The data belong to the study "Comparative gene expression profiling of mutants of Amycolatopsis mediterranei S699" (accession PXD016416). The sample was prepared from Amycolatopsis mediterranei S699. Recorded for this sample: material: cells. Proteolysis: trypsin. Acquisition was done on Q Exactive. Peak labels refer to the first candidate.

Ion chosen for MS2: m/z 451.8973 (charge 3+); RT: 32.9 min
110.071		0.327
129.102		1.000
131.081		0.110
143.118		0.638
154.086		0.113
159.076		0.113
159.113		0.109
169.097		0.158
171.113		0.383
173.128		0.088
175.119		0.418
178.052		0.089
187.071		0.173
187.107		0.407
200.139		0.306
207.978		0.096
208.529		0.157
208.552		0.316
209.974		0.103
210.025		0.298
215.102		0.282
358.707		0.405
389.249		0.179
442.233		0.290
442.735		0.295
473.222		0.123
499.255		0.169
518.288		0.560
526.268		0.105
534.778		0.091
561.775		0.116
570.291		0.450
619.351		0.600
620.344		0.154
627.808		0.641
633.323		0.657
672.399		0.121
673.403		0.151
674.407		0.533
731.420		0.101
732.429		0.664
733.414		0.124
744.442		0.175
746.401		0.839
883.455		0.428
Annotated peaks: 110.07 immonium H, 159.08 DA-CO internal, 175.12 y1, 187.07 DA internal, 187.11 a2, 215.10 b2, 389.25 y3, 442.23 y7 2+, 442.74 y7 2+ 13C, 499.26 y8 2+, 518.29 y4, 526.27 y9-NH3 2+, 534.78 y9 2+, 561.78 y10-NH3 2+, 570.29 y10 2+, 627.81 y11 2+, 633.32 y5, 746.40 y6, 883.46 y7
Likeliest peptide: VDAANHLDELTR [very strong]
Mods: none | Share of listed intensity explained: 48% | Backbone bonds with an ion: 10 of 11